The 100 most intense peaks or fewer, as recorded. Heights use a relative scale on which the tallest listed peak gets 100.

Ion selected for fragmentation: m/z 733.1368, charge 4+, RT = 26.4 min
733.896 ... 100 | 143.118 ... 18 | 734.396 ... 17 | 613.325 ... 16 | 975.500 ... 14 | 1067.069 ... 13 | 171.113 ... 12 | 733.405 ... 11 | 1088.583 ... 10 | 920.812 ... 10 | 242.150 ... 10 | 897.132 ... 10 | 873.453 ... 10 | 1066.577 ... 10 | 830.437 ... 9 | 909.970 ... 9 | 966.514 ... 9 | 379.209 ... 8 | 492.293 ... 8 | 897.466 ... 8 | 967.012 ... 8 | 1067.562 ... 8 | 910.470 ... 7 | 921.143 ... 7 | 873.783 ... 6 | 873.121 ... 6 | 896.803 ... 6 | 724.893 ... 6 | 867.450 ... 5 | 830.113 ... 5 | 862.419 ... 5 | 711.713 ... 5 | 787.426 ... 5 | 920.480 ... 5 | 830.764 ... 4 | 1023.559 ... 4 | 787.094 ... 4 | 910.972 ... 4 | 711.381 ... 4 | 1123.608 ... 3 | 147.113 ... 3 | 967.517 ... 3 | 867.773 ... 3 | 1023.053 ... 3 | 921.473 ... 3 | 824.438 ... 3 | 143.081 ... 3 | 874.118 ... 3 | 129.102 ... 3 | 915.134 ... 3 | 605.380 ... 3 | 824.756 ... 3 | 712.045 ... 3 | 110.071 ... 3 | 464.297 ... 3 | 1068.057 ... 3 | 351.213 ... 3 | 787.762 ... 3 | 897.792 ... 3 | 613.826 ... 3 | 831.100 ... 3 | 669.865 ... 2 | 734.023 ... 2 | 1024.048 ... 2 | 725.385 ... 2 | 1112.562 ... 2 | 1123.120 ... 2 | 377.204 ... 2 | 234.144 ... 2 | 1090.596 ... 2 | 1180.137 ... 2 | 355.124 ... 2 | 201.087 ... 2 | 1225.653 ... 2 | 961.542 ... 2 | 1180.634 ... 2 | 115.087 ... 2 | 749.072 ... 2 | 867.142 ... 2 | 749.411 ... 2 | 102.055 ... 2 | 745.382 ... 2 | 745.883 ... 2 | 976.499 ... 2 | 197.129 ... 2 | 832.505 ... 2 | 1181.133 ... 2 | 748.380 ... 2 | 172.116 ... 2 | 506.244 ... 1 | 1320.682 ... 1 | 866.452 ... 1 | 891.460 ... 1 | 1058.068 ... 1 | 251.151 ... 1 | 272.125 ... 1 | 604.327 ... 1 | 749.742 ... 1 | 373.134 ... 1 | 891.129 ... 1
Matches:
1. GLAAEENLSLISNKASVTQQRDEQLSK	firm, 99%
Chemical formula: C122H209N37O46
Theoretical neutral mass: 2928.5152 Da
Error: +1.0 ppm
Matched intensity: 44%
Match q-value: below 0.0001
Residues whose order the peaks leave open: G1-L2, N13-K14, A15-D22, E23-L25
Explained peaks: y1 at 147.113; y2 at 234.144; y5 at 604.327; y13^2+ at 745.382; y15^2+ at 866.452; y16^2+ at 909.970; y17^2+ at 966.514; y18^2+ at 1023.053; y19^2+ at 1066.577; y19^3+ at 711.381; y20^2+ at 1123.120; y20^3+ at 749.072; y21^2+ at 1180.137; y21^3+ at 787.094; y22^3+ at 830.113; y23^3+ at 873.121; y24^3+ at 896.803; y25^3+ at 920.480; b2 at 171.113; b3 at 242.150; y1-18 at 129.102; y19-17^2+ at 1058.068; a2 at 143.118; AA-28 internal at 115.087; AA internal at 143.081; AE internal at 201.087; AAE internal at 272.125; EEN-18 internal at 355.124; EEN internal at 373.134; Imm-E at 102.055; b2 isotope at 172.116; y19^3+ isotope at 711.713; y19^3+ 2nd isotope at 712.045; y13^2+ isotope at 745.883; y20^3+ isotope at 749.411; y20^3+ 2nd isotope at 749.742; y21^3+ isotope at 787.426; y21^3+ 2nd isotope at 787.762; y23^3+ isotope at 873.453; y23^3+ 2nd isotope at 873.783; y23^3+ 3rd isotope at 874.118; y24^3+ isotope at 897.132; y24^3+ 2nd isotope at 897.466; y16^2+ isotope at 910.470; y16^2+ 2nd isotope at 910.972; y25^3+ isotope at 920.812; y25^3+ 2nd isotope at 921.143; y25^3+ 3rd isotope at 921.473; y17^2+ isotope at 967.012; y17^2+ 2nd isotope at 967.517; y18^2+ isotope at 1023.559; y21^2+ isotope at 1180.634; y21^2+ 2nd isotope at 1181.133
Looks chimeric with: AGIHIINLEETEK (2+), giving y3 at 377.204; b4 at 379.209; b5 at 492.293; y4 at 506.244; b6 at 605.380; b8 at 832.505; y7 at 862.419; b9 at 961.542; y8 at 975.500; y9 at 1088.583; b10 at 1090.596; b12 at 1320.682

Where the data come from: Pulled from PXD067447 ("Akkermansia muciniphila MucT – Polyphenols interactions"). The sample derives from Akkermansia muciniphila ATCC BAA-835. Recorded for this sample: strain: MucT (ATCC BAA-835); material: cells; medium: basal medium; treatment: vehicle control; time: 12 h. enzyme=trypsin. MS2 spectra: HCD, acquired on Orbitrap Exploris 480.